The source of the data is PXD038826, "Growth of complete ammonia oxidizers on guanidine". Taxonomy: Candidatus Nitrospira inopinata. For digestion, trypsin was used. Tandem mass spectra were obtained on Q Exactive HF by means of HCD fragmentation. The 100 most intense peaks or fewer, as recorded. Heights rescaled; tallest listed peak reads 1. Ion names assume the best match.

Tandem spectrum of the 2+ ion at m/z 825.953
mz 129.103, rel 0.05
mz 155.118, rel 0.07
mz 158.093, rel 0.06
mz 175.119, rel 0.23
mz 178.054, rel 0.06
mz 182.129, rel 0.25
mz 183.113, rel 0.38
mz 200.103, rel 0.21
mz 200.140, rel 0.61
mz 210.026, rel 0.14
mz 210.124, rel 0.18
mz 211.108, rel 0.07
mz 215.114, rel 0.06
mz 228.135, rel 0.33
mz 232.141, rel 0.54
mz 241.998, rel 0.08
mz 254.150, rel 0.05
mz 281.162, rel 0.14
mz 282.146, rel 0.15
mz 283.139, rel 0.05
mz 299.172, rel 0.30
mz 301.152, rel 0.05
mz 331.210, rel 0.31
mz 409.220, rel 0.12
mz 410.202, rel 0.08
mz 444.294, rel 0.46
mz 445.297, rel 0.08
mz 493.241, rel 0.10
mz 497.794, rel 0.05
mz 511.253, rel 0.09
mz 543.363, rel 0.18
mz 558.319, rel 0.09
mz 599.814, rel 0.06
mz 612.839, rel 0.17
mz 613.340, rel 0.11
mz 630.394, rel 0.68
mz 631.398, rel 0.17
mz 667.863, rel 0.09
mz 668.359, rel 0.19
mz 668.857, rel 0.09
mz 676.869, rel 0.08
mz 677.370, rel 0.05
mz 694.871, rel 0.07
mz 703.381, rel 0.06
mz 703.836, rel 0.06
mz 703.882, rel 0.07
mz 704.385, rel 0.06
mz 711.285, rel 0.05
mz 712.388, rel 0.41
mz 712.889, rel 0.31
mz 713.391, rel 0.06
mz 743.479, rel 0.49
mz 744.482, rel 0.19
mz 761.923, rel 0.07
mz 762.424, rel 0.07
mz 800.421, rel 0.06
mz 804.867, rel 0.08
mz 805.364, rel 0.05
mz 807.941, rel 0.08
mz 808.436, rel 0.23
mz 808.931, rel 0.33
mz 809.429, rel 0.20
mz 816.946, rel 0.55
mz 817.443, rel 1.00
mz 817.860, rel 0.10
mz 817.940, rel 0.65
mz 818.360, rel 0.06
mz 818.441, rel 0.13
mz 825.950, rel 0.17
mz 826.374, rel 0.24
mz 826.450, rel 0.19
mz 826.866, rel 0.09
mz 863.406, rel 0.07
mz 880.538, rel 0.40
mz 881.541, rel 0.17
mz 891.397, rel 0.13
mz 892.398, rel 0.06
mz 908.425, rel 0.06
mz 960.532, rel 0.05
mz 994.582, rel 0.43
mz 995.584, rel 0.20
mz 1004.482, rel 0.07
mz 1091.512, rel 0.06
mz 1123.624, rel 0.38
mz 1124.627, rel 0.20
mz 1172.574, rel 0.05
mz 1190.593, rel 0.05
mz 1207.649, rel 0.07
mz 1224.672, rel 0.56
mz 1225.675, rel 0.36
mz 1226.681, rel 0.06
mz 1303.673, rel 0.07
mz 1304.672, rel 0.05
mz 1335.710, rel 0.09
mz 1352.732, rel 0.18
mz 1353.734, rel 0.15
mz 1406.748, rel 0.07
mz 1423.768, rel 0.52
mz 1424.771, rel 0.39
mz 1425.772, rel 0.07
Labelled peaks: 175.119 (y1 +R), 232.141 (y2 +G), 331.210 (y3 +V), 444.294 (y4 +L), 543.363 (y5 +V), 630.394 (y6 +S), 743.479 (y7 +L), 880.538 (y8 +H), 994.582 (y9 +N), 497.794 (y9(2+)), 1123.624 (y10 +E), 1224.672 (y11 +T), 612.839 (y11(2+)), 1352.732 (y12 +Q), 676.869 (y12(2+)), 1423.768 (y13 +A), 712.388 (y13(2+)), 761.923 (y14(2+) +V), 228.135 (b2 +QV), 299.172 (b3 +A), 908.425 (b8), 511.253 (b9(2+) +L), 158.093 (y1-NH3), 215.114 (y2-NH3), 1207.649 (y11-NH3), 1335.710 (y12-NH3), 667.863 (y12-H2O(2+)), 668.359 (y12-NH3(2+)), 1406.748 (y13-NH3), 703.381 (y13-H2O(2+)), 210.124 (b2-H2O), 211.108 (b2-NH3), 281.162 (b3-H2O), 282.146 (b3-NH3), 409.220 (b4-H2O), 410.202 (b4-NH3), 891.397 (b8-NH3), 1004.482 (b9-NH3), 1091.512 (b10-NH3), 1190.593 (b11-NH3), 1303.673 (b12-NH3), 200.140 (a2), 816.946 (p-H2O(2+)), 817.443 (p-NH3(2+)), 825.950 (p(2+)), 200.103 (internal-AQ), 283.139 (internal-AQT-H2O), 301.152 (internal-AQT), 445.297 (y4+i), 613.340 (y11(2+)+i), 631.398 (y6+i), 668.857 (y12-NH3(2+)+i), 677.370 (y12(2+)+i), 703.882 (y13-H2O(2+)+i), 704.385 (y13-H2O(2+)+2i), 712.889 (y13(2+)+i), 713.391 (y13(2+)+2i), 744.482 (y7+i), 762.424 (y14(2+)+i), 817.940 (p-NH3(2+)+i), 818.441 (p-NH3(2+)+2i), 826.450 (p(2+)+i), 881.541 (y8+i), 892.398 (b8-NH3+i), 995.584 (y9+i), 1124.627 (y10+i), 1225.675 (y11+i), 1226.681 (y11+2i), 1304.672 (b12-NH3+i), 1353.734 (y12+i), 1424.771 (y13+i), 1425.772 (y13+2i)
Proposed sequence: QVAQTENHLSVLVGR (99%)
Formula: C70H119N23O23 | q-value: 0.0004 | Observed mass: 1649.891 Da | Residues the ladder does not order: none